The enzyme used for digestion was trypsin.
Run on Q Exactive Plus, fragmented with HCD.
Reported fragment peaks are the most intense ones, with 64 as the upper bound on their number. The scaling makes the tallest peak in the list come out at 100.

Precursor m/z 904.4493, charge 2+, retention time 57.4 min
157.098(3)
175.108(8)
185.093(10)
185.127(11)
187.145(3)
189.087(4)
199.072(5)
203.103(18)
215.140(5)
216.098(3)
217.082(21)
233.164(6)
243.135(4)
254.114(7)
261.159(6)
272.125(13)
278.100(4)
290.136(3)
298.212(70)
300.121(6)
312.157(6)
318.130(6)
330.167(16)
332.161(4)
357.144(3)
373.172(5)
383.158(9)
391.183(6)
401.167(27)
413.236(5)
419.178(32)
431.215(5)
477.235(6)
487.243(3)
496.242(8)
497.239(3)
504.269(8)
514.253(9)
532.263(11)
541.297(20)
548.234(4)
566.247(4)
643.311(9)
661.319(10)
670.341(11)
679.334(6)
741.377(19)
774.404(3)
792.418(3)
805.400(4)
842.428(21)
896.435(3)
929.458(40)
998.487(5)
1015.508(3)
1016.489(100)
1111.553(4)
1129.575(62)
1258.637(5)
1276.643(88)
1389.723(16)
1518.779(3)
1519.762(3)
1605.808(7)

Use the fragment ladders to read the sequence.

The precursor at m/z 904.4493, charge 2+, has a neutral mass of 1806.884 Da.

y ions read from the C-terminal end; the starting point is water plus a proton (19.018):
y1 185.127: +166.109 = R(+10.01)
y2 298.212: +113.085 = L/I
y3 413.236: +115.024 = D
y 541.297: +128.061 = a gap that may be Q, or A + G (this step gives no order)
y 670.341: +129.044 = E
y 741.377: +71.036 = A
y 842.428: +101.051 = T
y 929.458: +87.030 = S
y 1016.489: +87.031 = S
y 1129.575: +113.086 = L/I
y 1276.643: +147.068 = F
y 1389.723: +113.080 = L/I
y 1518.779: +129.056 = E
y 1605.808: +87.029 = S
Spacing between the final y ion and MH+: 202.08 = a gap that may be A + M, or C + V, or T + T (this step gives no order)

b ions in order from the N-terminus, measured from a proton (1.007):
b2 203.103: +202.096 = a gap that may be A + M, or C + V, or T + T (this step gives no order)
b3 290.136: +87.033 = S
b4 419.178: +129.042 = E
b5 532.263: +113.085 = L/I
b6 679.334: +147.071 = F
b7 792.418: +113.084 = L/I

These singly charged ions give only part of the sequence: [202.096]SELFLSSTAE[128.061]DLR(+10.01). L = Leu or Ile.

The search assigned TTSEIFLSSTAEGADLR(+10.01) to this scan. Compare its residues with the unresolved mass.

TT weighs 202.095, for the gap of 202.096.
GA weighs 128.059, for the gap of 128.061.
Peptide mass: 1806.887 Da (calculated).

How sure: 0.99
Fragment assignments: 175.108 (a2); 185.093 (b2-H2O); 185.127 (y1); 189.087 (int(TS)); 199.072 (int(SE-H2O)); 203.103 (b2); 215.140 (int(EI-CO)); 217.082 (int(SE)); 233.164 (int(IF-CO)); 243.135 (int(EI)); 261.159 (int(IF)); 272.125 (b3-H2O); 290.136 (b3); 298.212 (y2); 300.121 (int(TSE-H2O)); 312.157 (int(SEI-H2O)); 318.130 (int(TSE)); 330.167 (int(SEI)); 391.183 (a4); 401.167 (b4-H2O); 413.236 (y3); 419.178 (b4); 431.215 (int(TSEI)); 477.235 (int(SEIF)); 504.269 (a5); 514.253 (b5-H2O); 532.263 (b5); 541.297 (y5); 661.319 (b6-H2O); 670.341 (y6); 679.334 (b6); 741.377 (y7); 774.404 (b7-H2O); 792.418 (b7); 842.428 (y8); 929.458 (y9); 998.487 (y10-H2O); 1016.489 (y10); 1111.553 (y11-H2O); 1129.575 (y11); 1258.637 (y12-H2O); 1276.643 (y12); 1389.723 (y13); 1518.779 (y14); 1605.808 (y15)